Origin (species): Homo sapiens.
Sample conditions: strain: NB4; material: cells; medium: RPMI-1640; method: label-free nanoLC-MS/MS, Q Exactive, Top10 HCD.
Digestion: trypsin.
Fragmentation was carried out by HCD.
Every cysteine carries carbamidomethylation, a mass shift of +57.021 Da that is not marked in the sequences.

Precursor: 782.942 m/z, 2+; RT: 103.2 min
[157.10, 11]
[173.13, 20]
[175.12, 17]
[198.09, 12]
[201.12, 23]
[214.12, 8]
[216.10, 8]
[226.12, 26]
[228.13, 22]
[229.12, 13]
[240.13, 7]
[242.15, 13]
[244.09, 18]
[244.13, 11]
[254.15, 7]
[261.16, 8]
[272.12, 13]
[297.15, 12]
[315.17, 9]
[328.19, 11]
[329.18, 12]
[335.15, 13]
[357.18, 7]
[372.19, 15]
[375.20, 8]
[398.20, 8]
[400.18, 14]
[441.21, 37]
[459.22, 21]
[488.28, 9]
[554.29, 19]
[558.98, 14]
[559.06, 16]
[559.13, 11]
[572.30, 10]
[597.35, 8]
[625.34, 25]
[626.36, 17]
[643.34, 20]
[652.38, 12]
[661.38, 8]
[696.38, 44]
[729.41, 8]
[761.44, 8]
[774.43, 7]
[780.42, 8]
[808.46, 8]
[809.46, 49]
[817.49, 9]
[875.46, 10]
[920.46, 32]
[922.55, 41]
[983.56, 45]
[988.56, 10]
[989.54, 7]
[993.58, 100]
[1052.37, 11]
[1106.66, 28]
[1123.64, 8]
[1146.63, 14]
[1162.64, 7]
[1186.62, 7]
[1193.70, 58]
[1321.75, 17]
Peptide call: (carb)-TVQSIALLAHLAER
ID confidence: near certain
Formula: C68H117N21O21 | Share of listed intensity explained: 64% | Protein match: Chromatin-remodeling ATPase INO80 (INO80, Q9ULG1) | Location: 550-563 | Precursor neutral mass: 1563.869 Da | Residues whose order the peaks leave open: T1-V2, A12-E13
Peak assignments:
mz,ion
175.12,y1 +R
375.20,y3 +AE
488.28,y4 +L
625.34,y5 +H
696.38,y6 +A
809.46,y7 +L
922.55,y8 +L
993.58,y9 +A
1106.66,y10 +I
1193.70,y11 +S
597.35,y11^2
1321.75,y12 +Q
661.38,y12^2
244.13,b2 +(carb)-TV
372.19,b3 +Q
459.22,b4 +S
572.30,b5 +I
643.34,b6 +A
652.38,y12-18^2
226.12,b2-18
441.21,b4-18
554.29,b5-18
774.43,precursor-17^2
173.13,SI-28 internal
198.09,QS-18 internal
201.12,SI internal
216.10,QS internal
228.13,VQ internal
297.15,VQS-18 internal
315.17,VQS internal
329.18,QSI internal